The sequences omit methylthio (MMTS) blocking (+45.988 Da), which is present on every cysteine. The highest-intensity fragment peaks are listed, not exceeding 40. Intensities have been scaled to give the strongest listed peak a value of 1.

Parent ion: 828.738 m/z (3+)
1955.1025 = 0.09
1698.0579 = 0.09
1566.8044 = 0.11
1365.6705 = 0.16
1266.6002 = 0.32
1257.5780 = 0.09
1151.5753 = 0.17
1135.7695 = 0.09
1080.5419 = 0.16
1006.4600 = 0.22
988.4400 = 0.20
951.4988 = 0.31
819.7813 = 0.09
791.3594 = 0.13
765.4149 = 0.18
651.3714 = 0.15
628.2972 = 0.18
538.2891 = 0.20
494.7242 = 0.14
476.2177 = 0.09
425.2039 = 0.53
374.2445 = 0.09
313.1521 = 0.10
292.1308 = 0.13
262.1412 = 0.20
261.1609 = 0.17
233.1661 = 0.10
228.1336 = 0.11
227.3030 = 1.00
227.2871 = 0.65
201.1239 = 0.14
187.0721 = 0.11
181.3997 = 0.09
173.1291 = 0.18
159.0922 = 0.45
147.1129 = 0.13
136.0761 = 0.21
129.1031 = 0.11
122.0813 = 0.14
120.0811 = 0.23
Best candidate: LSDPSQYQSIVDAEWNIIYDK
P(correct): 0.99
Close rivals: -
Mods: none | Molecular formula: C112H166N26O38 | Theoretical neutral mass: 2483.1856 Da | Matched intensity: 61% | Bond coverage: 15 of 20 | Source protein: T-complex protein 1 subunit eta (CCT7, Q9SF16) | Protein positions: 260-280 | Taxon: Arabidopsis thaliana | Precursor neutral mass: 2483.192 Da
Ion assignments:
1955.1025 = 0.09 <none>
1698.0579 = 0.09 <none>
1566.8044 = 0.11 <none>
1365.6705 = 0.16 <y11>
1266.6002 = 0.32 <y10>
1257.5780 = 0.09 <none>
1151.5753 = 0.17 <y9>
1135.7695 = 0.09 <none>
1080.5419 = 0.16 <y8>
1006.4600 = 0.22 <b9>
988.4400 = 0.20 <b9-18>
951.4988 = 0.31 <y7>
819.7813 = 0.09 <none>
791.3594 = 0.13 <b7>
765.4149 = 0.18 <y6>
651.3714 = 0.15 <y5>
628.2972 = 0.18 <b6>
538.2891 = 0.20 <y4>
494.7242 = 0.14 <none>
476.2177 = 0.09 <int PSQY>
425.2039 = 0.53 <y3>
374.2445 = 0.09 <none>
313.1521 = 0.10 <int PSQ>
292.1308 = 0.13 <int QY>
262.1412 = 0.20 <y2>
261.1609 = 0.17 <none>
233.1661 = 0.10 <none>
228.1336 = 0.11 <int NI>
227.3030 = 1.00 <none>
227.2871 = 0.65 <none>
201.1239 = 0.14 <b2>
187.0721 = 0.11 <int DA>
181.3997 = 0.09 <none>
173.1291 = 0.18 <a2>
159.0922 = 0.45 <Imm-W>
147.1129 = 0.13 <y1>
136.0761 = 0.21 <Imm-Y>
129.1031 = 0.11 <y1-18>
122.0813 = 0.14 <none>
120.0811 = 0.23 <none>

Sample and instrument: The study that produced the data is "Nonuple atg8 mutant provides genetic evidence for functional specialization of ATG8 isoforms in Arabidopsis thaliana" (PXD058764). Origin (species): Arabidopsis thaliana. The sample: strain: Col-0; material: seedlings, 7-day-old; extract: streptavidin pull-down of biotinylated proteins, on-bead trypsin digest. Cleavage enzyme: trypsin. Instrument: Orbitrap Exploris 480 (fragmentation by HCD).